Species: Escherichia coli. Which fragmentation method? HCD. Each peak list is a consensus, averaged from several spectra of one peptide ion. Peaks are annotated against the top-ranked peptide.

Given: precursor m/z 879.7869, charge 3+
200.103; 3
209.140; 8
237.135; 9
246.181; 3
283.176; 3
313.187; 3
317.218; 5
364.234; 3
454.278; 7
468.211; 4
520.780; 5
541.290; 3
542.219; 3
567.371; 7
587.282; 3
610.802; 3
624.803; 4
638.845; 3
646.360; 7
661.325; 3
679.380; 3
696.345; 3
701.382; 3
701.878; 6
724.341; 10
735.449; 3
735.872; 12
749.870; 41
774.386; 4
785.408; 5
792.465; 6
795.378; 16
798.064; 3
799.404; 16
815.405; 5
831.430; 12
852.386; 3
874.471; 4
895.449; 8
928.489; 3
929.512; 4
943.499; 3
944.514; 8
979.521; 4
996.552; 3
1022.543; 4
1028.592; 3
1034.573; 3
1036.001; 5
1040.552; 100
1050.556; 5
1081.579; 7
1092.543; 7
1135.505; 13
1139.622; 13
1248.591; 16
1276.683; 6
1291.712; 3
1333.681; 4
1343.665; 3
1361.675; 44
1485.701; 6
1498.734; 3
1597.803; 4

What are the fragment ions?
mz,ion
209.140,HV-CO internal
237.135,HV internal
246.181,y2
283.176,GPK internal
317.218,y3
364.234,IIH internal
454.278,y4
520.780,y9^2
587.282,PFNDL internal
624.803,b12^2
638.845,y11^2
724.341,PFNDLH internal
749.870,b14^2
799.404,b15^2
852.386,b8
943.499,y8
1022.543,y9-H2O
1034.573,y19^2
1036.001,b19^2
1040.552,y9
1092.543,b20^2
1135.505,b11
1139.622,y10
1248.591,b12
1276.683,y11
1333.681,a13
1343.665,b13-H2O
1361.675,b13
1498.734,b14
1597.803,b15

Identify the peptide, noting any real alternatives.
* YSDGFGPKPADIIHVPFNDLHAVK (prob. 99%)

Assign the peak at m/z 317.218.
m/z 317.218: y3, the last 3 residues (AVK), charge 1+.

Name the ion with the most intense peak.
Identity of m/z 1040.552: y9 - the last 9 residues (PFNDLHAVK), charge 1+.

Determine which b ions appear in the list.
b8, b11, b12, b13, b14, b15, b19 and b20.

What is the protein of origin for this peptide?
Acetylornithine/succinyldiaminopimelate aminotransferase (argD, P18335), residues 157 to 180.